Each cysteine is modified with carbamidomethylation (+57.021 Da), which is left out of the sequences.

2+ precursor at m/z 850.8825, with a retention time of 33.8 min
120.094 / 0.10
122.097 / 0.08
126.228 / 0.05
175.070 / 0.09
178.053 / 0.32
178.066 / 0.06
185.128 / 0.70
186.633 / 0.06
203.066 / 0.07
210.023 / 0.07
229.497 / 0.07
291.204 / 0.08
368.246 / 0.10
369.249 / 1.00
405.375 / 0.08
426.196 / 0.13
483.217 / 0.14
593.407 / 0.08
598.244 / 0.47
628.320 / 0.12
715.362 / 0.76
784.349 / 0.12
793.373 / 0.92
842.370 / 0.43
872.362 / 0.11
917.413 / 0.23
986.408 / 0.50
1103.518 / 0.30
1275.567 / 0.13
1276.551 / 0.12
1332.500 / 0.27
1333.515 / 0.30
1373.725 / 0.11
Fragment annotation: y1 +R[Label:13C(6)15N(4)] at 185.13 | y3 +AL at 369.25 | y6 +GSD at 628.32 | y7 +S at 715.36 | y9 +SD at 917.41 | y11 +SV at 1103.52 | y13 +GD at 1275.57 | y16(2+) +SGR[Label:13C(6)15N(4)] at 793.37 | b2 +DS at 203.07 | b4 +GR[Label:13C(6)15N(4)] at 426.20 | b5 +G at 483.22 | b6 +D at 598.24 | b8 +SV at 784.35 | b10 +SD at 986.41 | b14 at 1332.50 | a2 at 175.07 | precursor-17(2+) at 842.37
ID: DSGR[Label:13C(6)15N(4)]GDSVSDSGSDALR[Label:13C(6)15N(4)], probability 0.99
Elemental formula: C51[13C]12H105N15[15N]8O31 | Calculated mass: 1699.7512 Da | Intensity explained: 78% | Source protein: Programmed cell death protein 4 (PDCD4, Q53EL6) | Protein positions: 70-86 | Species: Homo sapiens | Order not fixed by the main ion series: G3-R4, S7-V8, S9-D10, G12-D14, A15-L16

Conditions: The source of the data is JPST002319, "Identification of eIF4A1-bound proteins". The sample was prepared from Homo sapiens. Recorded for this sample: strain: HEK293; material: cells; extract: streptavidin pulldown; silac mix: light naive cells vs heavy SBP-tagged eIF4A1-expressing cells. Proteolytic enzyme: trypsin. The instrument used was Q Exactive.